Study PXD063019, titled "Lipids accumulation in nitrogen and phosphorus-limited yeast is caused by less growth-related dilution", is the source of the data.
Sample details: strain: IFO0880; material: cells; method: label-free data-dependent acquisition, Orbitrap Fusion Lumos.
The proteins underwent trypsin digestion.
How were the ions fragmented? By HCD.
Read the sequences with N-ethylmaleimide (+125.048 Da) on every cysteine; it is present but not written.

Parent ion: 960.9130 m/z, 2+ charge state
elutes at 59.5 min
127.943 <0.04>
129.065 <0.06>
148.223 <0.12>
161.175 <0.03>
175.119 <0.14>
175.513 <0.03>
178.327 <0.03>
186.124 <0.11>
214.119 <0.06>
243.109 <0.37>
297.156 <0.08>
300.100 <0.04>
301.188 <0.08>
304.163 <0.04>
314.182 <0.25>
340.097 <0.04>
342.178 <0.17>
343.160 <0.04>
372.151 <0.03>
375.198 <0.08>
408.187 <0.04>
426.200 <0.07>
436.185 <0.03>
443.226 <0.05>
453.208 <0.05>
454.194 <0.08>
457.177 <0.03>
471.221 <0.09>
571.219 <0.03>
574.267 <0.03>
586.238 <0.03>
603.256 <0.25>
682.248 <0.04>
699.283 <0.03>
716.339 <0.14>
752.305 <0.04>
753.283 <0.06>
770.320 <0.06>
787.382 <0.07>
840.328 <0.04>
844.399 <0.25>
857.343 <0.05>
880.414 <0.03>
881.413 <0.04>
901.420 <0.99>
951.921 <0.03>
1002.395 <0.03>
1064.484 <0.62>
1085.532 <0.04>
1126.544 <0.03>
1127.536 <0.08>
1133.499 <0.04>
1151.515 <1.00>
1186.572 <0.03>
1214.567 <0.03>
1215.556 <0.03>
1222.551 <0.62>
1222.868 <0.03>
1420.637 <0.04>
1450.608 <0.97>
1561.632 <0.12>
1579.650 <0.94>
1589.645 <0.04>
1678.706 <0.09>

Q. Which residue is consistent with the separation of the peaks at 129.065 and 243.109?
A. The step is 114.044; asparagine (N) has residue mass 114.043 and matches it.

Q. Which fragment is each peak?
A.
129.065,b2
175.119,y1
186.124,internal-NV-CO
214.119,internal-NV
243.109,b3
300.100,internal-CA
304.163,y2
314.182,a4
342.178,b4
343.160,internal-NVE
375.198,y3
443.226,a5
453.208,b5-H2O
454.194,b5-NH3
457.177,internal-VEC
471.221,b5
571.219,internal-NVEC
603.256,y4
682.248,b6-NH3
699.283,b6
716.339,y5
752.305,b7-H2O
753.283,b7-NH3
770.320,b7
787.382,y6
844.399,y7
857.343,b8
901.420,y8
1002.395,b9-H2O
1064.484,y9
1133.499,y10-H2O
1151.515,y10
1222.551,y11
1450.608,y12
1561.632,y13-H2O
1579.650,y13
1678.706,y14

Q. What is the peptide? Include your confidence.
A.
1. GANVECASYGGAICAER (prob. 99%)

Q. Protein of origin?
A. Cytidine deaminase (RHTO0S_21e02498g, A0A061BPH1, Rhodotorula toruloides), residues 51 to 67 (other genes whose proteins hold it: 1).

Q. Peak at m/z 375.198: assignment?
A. The ion at m/z 375.198 is y3, corresponding to the last 3 residues (AER), charge 1+.